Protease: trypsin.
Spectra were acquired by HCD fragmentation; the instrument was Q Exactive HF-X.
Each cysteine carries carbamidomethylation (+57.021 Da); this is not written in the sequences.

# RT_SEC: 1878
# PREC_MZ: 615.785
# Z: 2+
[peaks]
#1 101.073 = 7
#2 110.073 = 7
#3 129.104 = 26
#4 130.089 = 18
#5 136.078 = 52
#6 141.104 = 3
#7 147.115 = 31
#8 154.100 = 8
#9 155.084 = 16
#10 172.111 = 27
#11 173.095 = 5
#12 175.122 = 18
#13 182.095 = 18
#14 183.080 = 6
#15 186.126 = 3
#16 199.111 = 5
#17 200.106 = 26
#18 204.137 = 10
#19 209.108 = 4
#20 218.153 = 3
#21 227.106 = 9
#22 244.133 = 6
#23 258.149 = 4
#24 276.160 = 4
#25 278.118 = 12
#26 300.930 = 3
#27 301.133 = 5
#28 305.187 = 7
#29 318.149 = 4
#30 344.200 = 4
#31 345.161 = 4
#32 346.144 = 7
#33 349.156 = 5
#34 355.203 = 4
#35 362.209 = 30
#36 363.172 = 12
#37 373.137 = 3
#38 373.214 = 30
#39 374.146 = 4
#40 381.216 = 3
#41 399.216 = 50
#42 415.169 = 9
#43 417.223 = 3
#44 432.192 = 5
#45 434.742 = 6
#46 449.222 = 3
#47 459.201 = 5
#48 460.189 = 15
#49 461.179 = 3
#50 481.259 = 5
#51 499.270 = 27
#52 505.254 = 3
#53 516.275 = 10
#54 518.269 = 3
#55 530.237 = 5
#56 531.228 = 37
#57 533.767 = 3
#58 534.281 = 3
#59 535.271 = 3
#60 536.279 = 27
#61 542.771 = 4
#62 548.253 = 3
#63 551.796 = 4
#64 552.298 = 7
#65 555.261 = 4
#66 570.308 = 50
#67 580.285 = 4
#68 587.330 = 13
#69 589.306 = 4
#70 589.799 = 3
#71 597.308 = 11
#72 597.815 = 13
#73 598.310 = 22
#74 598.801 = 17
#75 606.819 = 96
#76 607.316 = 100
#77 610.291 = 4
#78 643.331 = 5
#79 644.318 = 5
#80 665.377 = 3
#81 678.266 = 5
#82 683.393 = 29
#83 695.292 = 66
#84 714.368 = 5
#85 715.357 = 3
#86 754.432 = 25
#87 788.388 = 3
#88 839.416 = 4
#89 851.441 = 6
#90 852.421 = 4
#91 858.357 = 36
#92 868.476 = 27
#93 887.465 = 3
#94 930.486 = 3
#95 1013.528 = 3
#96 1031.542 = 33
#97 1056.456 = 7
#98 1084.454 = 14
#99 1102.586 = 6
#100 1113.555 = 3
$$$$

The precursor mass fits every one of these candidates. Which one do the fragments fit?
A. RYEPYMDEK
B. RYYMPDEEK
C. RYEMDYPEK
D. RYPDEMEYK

Chosen: C (RYEMDYPEK). Compare the matched b and y ions: 4 for A, 3 for B, 8 for C and 3 for D.

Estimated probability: 99%
Explained peaks:
ion	m/z
b5	695.292
Y immonium	136.078
b6	858.357
y1	147.115
y3	373.214
y4	536.279
y1-18	129.104
y1-17	130.089
b8	1084.454
y8-18	1056.456
b3-17	432.192
b5-17	678.266
y2	276.160
y3-18	355.203
y2-18	258.149
b3	449.222
y4-18	518.269